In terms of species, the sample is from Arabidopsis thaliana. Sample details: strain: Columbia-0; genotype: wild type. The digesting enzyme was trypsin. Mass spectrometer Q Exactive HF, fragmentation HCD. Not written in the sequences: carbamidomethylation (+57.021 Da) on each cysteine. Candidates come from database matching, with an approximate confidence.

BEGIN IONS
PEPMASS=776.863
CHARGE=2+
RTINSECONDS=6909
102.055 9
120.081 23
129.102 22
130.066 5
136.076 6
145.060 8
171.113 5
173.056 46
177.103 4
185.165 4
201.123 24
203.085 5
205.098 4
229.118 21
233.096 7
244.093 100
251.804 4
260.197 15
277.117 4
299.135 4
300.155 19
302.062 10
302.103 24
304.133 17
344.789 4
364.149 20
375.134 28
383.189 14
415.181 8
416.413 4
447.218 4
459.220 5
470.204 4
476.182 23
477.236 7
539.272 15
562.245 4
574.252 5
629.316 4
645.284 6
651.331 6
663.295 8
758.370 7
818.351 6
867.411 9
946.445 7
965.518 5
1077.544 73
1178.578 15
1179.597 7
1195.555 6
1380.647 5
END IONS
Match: [Carbamyl]-EAMTPLSEFEDKL, probability 90%
Modified residues: carbamylation on the N-terminus; Molecular formula: C67H105N15O25S; Theoretical neutral mass: 1551.7127 Da; Bond coverage: 7 of 12; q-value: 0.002; From protein: Elongation factor 2 (LOS1, Q9ASR1); Protein positions: 831-843; Protein's organism: Arabidopsis thaliana; Measured neutral mass: 1551.711 Da
Explained peaks: 102.055 is imm(E) | 120.081 is imm(F) | 145.060 is a1 | 173.056 is b1 | 201.123 is internal LS | 203.085 is internal AM | 205.098 is internal MT-CO | 233.096 is internal MT | 244.093 is b2 | 260.197 is y2 | 277.117 is internal EF | 304.133 is internal AMT | 364.149 is internal SEF | 375.134 is b3 | 476.182 is b4 | 477.236 is internal LSEF | 539.272 is y9 2+ | 651.331 is y5 | 867.411 is y7 | 1077.544 is y9 | 1178.578 is y10 | 1380.647 is y12